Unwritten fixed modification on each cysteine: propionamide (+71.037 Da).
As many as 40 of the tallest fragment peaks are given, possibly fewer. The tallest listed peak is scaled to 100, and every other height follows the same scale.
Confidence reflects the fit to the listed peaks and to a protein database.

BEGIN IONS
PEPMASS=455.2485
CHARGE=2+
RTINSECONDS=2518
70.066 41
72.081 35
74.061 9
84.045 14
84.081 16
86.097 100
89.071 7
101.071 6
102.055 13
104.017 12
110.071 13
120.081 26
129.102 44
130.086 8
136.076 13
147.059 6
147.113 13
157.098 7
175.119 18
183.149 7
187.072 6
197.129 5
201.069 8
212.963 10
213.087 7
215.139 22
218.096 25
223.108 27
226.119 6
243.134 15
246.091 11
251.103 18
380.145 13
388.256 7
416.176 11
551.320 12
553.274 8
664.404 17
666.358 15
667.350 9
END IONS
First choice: ACLYAGIK
P(correct): 98%
Molecular formula: C41H68N10O11S; Theoretical neutral mass: 908.4790 Da; Bond coverage: 4 of 7; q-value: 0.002; Protein match: Glutamine synthetase (GLUL, P15103); Species: Bos taurus; Neutral mass: 908.482 Da; Residues the ladder does not order: A1-C2, A5-I7
Identified fragments:
  147.113 y1
  388.256 y4
  551.320 y5
  664.404 y6
  246.091 b2
  129.102 y1-18
  130.086 y1-17
  218.096 a2
  84.081 immonium K-17
  86.097 immonium L/I
  136.076 immonium Y

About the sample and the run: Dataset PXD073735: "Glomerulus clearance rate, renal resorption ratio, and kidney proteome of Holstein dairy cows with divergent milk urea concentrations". Species sampled: Bos taurus. Experimental condition: strain: German Holstein; material: kidney cortex and medulla; medium: total mixed ration, 15% crude protein. Enzyme used for proteolysis: trypsin. Acquisition was done on Q Exactive HF.